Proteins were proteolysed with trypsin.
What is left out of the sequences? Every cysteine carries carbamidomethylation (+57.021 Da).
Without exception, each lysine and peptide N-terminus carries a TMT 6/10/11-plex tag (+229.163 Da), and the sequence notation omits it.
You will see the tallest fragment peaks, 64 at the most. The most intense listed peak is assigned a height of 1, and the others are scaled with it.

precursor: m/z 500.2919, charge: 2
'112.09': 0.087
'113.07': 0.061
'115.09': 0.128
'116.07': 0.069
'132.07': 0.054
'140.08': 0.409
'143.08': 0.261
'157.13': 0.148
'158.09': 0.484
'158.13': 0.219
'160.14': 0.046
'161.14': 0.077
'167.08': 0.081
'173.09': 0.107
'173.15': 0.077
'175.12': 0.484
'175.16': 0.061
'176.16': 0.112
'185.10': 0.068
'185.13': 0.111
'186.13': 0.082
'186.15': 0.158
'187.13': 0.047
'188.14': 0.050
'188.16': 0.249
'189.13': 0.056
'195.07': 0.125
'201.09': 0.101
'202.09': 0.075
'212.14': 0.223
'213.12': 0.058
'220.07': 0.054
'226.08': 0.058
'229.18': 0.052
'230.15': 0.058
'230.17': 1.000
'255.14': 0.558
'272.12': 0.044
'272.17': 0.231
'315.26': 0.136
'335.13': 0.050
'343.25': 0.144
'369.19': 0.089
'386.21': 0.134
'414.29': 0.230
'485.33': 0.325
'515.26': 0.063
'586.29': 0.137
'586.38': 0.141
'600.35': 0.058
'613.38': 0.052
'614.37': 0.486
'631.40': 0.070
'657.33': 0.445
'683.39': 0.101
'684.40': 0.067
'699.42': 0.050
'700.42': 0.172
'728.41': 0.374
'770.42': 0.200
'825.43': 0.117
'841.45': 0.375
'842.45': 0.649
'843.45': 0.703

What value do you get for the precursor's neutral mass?
The neutral mass is 998.569 Da, from (m/z − 1.00728) × 2.

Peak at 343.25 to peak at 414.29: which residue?
Here the gap is 71.04, a match for alanine (A) with its residue mass of 71.04.

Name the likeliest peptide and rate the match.
IAAENPR (prob. 99%)

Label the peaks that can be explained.
112.09 immonium R-17 | 158.09 y1-17 | 175.12 y1 | 230.17 tag ion | 255.14 y2-17 | 272.12 internal AAE | 272.17 y2 | 315.26 a1 | 343.25 b1 | 369.19 y3-17 | 386.21 y3 | 414.29 b2 | 485.33 b3 | 515.26 y4 | 586.29 y5 | 586.38 a4 | 614.37 b4 | 657.33 y6 | 700.42 a5 | 728.41 b5